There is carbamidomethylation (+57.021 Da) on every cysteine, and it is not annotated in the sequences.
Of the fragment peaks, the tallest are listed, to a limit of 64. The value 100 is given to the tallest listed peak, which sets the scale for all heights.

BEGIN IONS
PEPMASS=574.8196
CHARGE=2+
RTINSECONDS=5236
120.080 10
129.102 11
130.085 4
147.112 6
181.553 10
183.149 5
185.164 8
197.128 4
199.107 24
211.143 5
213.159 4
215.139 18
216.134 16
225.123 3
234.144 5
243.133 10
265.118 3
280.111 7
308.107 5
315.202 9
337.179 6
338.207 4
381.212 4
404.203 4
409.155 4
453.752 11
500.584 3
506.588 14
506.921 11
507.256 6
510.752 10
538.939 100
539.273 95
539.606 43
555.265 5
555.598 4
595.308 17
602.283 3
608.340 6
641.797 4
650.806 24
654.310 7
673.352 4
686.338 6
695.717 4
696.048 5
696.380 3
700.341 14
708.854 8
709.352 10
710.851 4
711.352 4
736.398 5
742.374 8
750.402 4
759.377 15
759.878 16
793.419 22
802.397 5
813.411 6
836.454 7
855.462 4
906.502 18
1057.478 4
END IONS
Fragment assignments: 147.112 -> y_1 +K, 234.144 -> y_2 +S, 381.212 -> y_3 +F, 608.340 -> y_5 +NL, 736.398 -> y_6 +Q, 793.419 -> y_7 +G, 906.502 -> y_8 +L, 453.752 -> y_8^2+, 243.133 -> b_2 +EI, 129.102 -> y_1-18, 130.085 -> y_1-17, 216.134 -> y_2-18, 225.123 -> b_2-18, 338.207 -> b_3-18, 215.139 -> a_2, 120.080 -> imm(F)
Proposed peptide: EILGQNLFSK - 99%
Elemental formula: C52H85N13O16; Explained intensity: 21%; Bond coverage: 7 of 9; From protein: Protein HTATIP2 (Htatip2, Q9Z2G9); Measured neutral mass: 1147.625 Da

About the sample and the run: Material from Mus musculus was analysed. Conditions of this sample: strain: immortalized bone-marrow-derived macrophages (iBMDM); material: cells; genotype: wild type; treatment: Pam3CSK4 priming then transfected Kdo2-lipid A (double stimulation); time: 6 h priming then 24 h transfection. Digestion of the proteins employed trypsin. Instrument: LTQ Orbitrap Elite, HCD.